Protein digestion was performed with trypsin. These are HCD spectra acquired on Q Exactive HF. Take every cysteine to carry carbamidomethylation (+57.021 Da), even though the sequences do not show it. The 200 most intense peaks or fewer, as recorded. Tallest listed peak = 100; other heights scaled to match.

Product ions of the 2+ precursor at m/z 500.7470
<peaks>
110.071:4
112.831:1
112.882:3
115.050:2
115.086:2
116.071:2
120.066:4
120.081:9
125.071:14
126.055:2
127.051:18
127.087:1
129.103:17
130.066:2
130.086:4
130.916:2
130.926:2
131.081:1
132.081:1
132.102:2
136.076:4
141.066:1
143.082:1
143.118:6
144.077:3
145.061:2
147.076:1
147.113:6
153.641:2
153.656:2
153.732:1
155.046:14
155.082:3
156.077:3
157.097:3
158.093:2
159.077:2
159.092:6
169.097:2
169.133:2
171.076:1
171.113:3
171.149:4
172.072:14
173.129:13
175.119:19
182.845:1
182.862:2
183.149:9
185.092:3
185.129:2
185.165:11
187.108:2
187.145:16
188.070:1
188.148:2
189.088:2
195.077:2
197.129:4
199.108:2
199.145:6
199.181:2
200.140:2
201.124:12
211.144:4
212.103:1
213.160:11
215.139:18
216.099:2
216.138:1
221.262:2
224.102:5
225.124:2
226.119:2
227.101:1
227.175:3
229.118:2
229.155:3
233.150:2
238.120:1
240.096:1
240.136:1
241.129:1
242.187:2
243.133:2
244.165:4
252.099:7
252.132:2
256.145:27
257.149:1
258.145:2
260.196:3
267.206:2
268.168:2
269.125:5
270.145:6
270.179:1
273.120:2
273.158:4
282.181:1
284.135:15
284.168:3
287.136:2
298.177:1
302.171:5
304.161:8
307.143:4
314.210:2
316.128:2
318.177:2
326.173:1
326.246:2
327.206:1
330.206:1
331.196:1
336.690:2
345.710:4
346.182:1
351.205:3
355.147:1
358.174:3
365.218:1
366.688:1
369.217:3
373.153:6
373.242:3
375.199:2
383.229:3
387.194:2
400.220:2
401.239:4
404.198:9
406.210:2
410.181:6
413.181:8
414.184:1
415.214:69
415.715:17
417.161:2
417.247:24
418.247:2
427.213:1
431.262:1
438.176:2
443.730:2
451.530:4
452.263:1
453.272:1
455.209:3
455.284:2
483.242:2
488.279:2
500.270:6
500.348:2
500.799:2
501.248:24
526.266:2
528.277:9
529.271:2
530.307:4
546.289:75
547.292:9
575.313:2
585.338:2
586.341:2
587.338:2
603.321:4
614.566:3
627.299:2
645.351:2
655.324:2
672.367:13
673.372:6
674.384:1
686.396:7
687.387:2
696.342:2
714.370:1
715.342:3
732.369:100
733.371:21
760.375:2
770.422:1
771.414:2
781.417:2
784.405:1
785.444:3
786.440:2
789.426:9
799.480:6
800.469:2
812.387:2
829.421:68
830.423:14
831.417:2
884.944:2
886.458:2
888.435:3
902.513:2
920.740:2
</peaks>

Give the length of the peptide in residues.
8 amino acid residues.

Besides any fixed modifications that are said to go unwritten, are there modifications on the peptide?
No modification to report.

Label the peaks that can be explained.
175.12: y1; 304.16: y2; 417.25: y3; 546.29: y4; 732.37: y5; 366.69: y5²⁺; 829.42: y6; 415.21: y6²⁺; 172.07: b2; 269.13: b3; 455.21: b4; 158.09: y1-NH3; 287.14: y2-NH3; 400.22: y3-NH3; 528.28: y4-H2O; 715.34: y5-NH3; 358.17: y5-NH3²⁺; 812.39: y6-NH3; 406.21: y6-H2O²⁺; 155.05: b2-NH3; 252.10: b3-NH3; 438.18: b4-NH3; 144.08: a2; 241.13: a3; 427.21: a4; 212.10: int NP; 215.14: int EI-CO; 225.12: int EI-H2O; 243.13: int EI; 316.13: int WE; 413.18: int PWE; 526.27: int PWEI; 159.09: imm. W; 414.18: int PWE isotope; 415.72: y6²⁺ isotope; 418.25: y3 isotope; 547.29: y4 isotope; 733.37: y5 isotope; 830.42: y6 isotope

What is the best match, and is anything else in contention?
GNPWEIER
Reliability: 99%